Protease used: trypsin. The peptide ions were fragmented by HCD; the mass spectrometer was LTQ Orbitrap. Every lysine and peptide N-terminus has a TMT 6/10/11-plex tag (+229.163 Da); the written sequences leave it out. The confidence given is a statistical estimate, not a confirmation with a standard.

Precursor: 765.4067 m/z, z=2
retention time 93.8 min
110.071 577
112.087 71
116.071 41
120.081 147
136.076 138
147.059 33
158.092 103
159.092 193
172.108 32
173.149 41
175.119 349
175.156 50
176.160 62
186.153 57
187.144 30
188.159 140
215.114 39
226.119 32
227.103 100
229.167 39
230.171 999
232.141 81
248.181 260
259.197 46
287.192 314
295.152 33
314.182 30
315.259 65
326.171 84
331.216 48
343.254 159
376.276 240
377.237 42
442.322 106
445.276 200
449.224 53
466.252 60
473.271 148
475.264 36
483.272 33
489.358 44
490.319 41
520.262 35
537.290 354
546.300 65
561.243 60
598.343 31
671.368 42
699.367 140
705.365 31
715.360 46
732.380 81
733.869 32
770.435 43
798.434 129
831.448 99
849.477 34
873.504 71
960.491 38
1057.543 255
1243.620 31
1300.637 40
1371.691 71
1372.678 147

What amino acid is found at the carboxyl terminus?
Arginine [R].

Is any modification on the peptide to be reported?
No modification to report.

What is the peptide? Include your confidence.
GWPEVWAGSVGR, probability 0.99

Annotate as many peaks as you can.
175.119 [y1 +R] | 232.141 [y2 +G] | 475.264 [y5 +GSV] | 546.300 [y6 +A] | 732.380 [y7 +W] | 831.448 [y8 +V] | 960.491 [y9 +E] | 1057.543 [y10 +P] | 1243.620 [y11 +W] | 287.192 [b1 +G] | 473.271 [b2 +W] | 699.367 [b4 +PE] | 798.434 [b5 +V] | 158.092 [y1-NH3] | 215.114 [y2-NH3] | 314.182 [y3-NH3] | 715.360 [y7-NH3] | 259.197 [a1] | 445.276 [a2] | 671.368 [a4] | 326.171 [int. PEV] | 112.087 [imm R-NH3] | 159.092 [imm W] | 230.171 [whole tag]

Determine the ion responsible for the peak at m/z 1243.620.
The annotation at m/z 1243.620 is y11, which stands for the last 11 residues (WPEVWAGSVGR), charge 1+.

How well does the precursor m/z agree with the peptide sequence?
Calculated m/z 765.4068 implies an error of -0.1 ppm.

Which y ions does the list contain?
y1, y2, y5, y6, y7, y8, y9, y10 and y11.